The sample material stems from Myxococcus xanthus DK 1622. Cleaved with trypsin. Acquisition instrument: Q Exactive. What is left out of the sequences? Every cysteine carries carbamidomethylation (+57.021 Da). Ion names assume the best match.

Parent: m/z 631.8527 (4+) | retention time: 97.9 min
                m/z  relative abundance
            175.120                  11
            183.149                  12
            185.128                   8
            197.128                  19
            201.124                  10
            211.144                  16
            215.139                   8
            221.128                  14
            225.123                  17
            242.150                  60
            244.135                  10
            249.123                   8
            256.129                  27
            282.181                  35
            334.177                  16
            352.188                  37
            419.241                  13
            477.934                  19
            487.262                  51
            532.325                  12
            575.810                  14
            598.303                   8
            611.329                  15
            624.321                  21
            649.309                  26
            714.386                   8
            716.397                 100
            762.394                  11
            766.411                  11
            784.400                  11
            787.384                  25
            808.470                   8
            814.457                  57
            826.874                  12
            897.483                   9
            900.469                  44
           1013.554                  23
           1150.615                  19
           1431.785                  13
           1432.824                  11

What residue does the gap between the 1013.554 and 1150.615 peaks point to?
The separation is 137.061, consistent with histidine (H) at residue mass 137.059.

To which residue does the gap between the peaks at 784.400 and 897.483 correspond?
Spacing 113.083 -> leucine or isoleucine (L/I), residue mass 113.084.

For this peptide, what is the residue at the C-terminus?
Arginine, i.e. R.

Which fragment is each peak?
175.120 y1
183.149 internal LP-CO
185.128 internal AL
197.128 internal PV
211.144 internal LP
225.123 b2-NH3
242.150 b2
244.135 y5²⁺
256.129 internal SPA
282.181 internal PAL
419.241 internal PLAH
477.934 y13³⁺
487.262 y5
532.325 internal PLAHI
575.810 y10²⁺
598.303 b5-H2O
611.329 y11²⁺
624.321 y6
716.397 y13²⁺
784.400 b7
787.384 y7
814.457 y15²⁺
897.483 b8
900.469 y8
1013.554 y9
1150.615 y10
1431.785 y13

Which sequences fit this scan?
LQWTSPALPVPLAHILYHPGASR (prob. 0.99)